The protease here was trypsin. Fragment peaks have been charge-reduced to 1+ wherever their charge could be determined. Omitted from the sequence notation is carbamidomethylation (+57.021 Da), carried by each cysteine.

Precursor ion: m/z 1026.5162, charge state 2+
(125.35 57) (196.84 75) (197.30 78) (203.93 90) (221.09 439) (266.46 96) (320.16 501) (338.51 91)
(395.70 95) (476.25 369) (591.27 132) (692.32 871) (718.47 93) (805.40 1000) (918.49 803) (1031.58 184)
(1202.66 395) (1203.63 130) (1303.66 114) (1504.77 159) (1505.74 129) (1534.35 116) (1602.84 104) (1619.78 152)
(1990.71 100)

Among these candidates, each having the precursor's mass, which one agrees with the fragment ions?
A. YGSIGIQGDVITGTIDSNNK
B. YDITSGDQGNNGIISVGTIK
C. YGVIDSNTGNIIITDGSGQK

Answer: C
b and y ions that find a matching peak: 1 for A, 0 for B and 12 for C.

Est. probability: 99%
Annotation: 476.25 y_5, 591.27 y_6, 692.32 y_7, 805.40 y_8, 918.49 y_9, 1031.58 y_10, 1202.66 y_12, 1303.66 y_13, 1504.77 y_15, 1619.78 y_16, 221.09 b_2, 320.16 b_3